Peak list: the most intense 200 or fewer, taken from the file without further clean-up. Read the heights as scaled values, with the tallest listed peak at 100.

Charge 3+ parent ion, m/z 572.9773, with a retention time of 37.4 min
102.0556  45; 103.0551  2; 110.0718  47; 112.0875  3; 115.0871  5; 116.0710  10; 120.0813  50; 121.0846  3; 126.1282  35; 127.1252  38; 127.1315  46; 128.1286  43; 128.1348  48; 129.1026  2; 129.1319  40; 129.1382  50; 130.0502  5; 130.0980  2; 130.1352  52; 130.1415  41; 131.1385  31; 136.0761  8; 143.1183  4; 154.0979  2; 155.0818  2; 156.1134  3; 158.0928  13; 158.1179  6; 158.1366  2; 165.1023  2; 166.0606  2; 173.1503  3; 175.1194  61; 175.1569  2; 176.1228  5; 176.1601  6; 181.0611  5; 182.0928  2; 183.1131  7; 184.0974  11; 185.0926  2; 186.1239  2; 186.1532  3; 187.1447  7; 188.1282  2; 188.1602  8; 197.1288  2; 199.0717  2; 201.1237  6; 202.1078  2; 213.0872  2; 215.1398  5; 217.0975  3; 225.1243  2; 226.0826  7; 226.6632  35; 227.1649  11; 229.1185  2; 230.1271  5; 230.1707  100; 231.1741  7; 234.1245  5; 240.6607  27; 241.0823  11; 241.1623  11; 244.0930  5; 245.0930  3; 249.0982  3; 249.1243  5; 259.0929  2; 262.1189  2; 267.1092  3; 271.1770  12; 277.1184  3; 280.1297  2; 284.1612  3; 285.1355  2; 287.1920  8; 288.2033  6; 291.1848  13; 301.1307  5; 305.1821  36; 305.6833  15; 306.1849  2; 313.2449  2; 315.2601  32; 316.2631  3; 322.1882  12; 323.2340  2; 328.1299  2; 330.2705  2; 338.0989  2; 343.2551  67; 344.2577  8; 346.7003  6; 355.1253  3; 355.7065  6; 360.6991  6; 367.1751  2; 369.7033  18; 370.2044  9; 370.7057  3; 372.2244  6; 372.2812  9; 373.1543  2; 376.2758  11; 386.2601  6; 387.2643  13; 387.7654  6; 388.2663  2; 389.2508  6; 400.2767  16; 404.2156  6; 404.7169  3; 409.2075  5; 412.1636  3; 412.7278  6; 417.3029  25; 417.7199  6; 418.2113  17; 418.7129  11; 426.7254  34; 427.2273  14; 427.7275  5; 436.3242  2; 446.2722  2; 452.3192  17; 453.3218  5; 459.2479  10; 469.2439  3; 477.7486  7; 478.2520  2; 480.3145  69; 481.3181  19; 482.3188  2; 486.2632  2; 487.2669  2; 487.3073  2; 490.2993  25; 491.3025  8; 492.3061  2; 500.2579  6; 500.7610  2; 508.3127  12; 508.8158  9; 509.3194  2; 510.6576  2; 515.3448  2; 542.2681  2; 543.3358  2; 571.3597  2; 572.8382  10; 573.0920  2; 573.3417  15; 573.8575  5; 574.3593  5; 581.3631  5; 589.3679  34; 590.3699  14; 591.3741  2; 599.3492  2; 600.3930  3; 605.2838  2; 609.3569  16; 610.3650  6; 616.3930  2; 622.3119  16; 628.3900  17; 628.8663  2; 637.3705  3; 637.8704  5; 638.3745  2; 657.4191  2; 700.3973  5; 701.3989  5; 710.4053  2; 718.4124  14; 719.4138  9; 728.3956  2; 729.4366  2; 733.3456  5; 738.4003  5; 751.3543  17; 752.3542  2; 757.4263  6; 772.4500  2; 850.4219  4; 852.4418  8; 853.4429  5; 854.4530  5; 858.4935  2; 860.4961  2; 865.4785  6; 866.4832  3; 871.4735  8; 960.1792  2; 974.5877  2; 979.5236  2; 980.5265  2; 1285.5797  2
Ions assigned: 102.0556 [E immonium], 110.0718 [H immonium], 112.0875 [R-NH3 immonium], 120.0813 [F immonium], 121.0846 [F immonium iso1], 126.1282 [tag reporter], 127.1252 [tag reporter], 127.1315 [tag reporter], 128.1286 [tag reporter], 128.1348 [tag reporter], 129.1319 [tag reporter], 129.1382 [tag reporter], 130.1352 [tag reporter], 130.1415 [tag reporter], 131.1385 [tag reporter], 158.0928 [y1-NH3], 175.1194 [y1], 176.1228 [y1 iso1], 183.1131 [internal-VT-H2O], 186.1239 [y3-H2O 2+], 187.1447 [internal-TL-CO], 197.1288 [internal-TL-H2O], 201.1237 [internal-VT], 215.1398 [internal-TL], 226.0826 [internal-EN-H2O], 229.1185 [internal-EV], 230.1707 [intact tag], 231.1741 [intact tag iso1], 234.1245 [internal-NF-CO], 240.6607 [b2 2+], 241.0823 [internal-EE-H2O], 241.1623 [b2 2+ iso1], 244.0930 [internal-EN], 249.0982 [internal-HE-H2O], 249.1243 [internal-FE-CO], 259.0929 [internal-EE], 262.1189 [internal-NF], 267.1092 [internal-HE], 271.1770 [y2-NH3], 277.1184 [internal-FE], 288.2033 [y2], 305.1821 [b3 2+], 305.6833 [b3 2+ iso1], 306.1849 [b3 2+ iso2], 315.2601 [a1], 316.2631 [a1 iso1], 343.2551 [b1], 344.2577 [b1 iso1], 360.6991 [b4-H2O 2+], 369.7033 [b4 2+], 370.2044 [b4 2+ iso1], 370.7057 [b4 2+ iso2], 372.2244 [y3-NH3], 389.2508 [y3], 417.7199 [b5-H2O 2+], 418.2113 [b5-NH3 2+], 418.7129 [b5-NH3 2+ iso1], 426.7254 [b5 2+], 427.2273 [b5 2+ iso1], 427.7275 [b5 2+ iso2], 452.3192 [a2], 453.3218 [a2 iso1], 480.3145 [b2], 481.3181 [b2 iso1], 482.3188 [b2 iso2], 490.2993 [y4], 491.3025 [y4 iso1], 492.3061 [y4 iso2], 500.2579 [b6 2+], 500.7610 [b6 2+ iso1], 571.3597 [y5-H2O], 581.3631 [a3], 589.3679 [y5], 590.3699 [y5 iso1], 591.3741 [y5 iso2], 609.3569 [b3], 610.3650 [b3 iso1], 700.3973 [y6-H2O], 710.4053 [a4], 718.4124 [y6], 719.4138 [y6 iso1], 738.4003 [b4], 852.4418 [b5], 853.4429 [b5 iso1], 854.4530 [b5 iso2], 865.4785 [y7], 866.4832 [y7 iso1], 979.5236 [y8], 980.5265 [y8 iso1]
Assignment: [TMT6plex]-LHEENFEVTTLR [0.99]
Elemental formula: C73[13C]4H122N19[15N]O24
Calculated monoisotopic mass: 1715.9045 Da
Share of listed intensity explained: 72%
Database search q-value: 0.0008
Protein's organism: Mus musculus
Precursor neutral mass: 1715.910 Da
Order not shown by the fragments: none

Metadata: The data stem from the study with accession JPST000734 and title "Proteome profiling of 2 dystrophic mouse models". Species: Mus musculus. The sample: strain: C57BL/6 background; material: tibialis anterior muscle; health: mixed: healthy and Duchenne muscular dystrophy models; time: 80 weeks of age; multiplexed genotypes: wild type, mdx, mdx52 (3 mice each); fraction: IEF fraction 66. Digestion was done with trypsin. Setup: Q Exactive, HCD.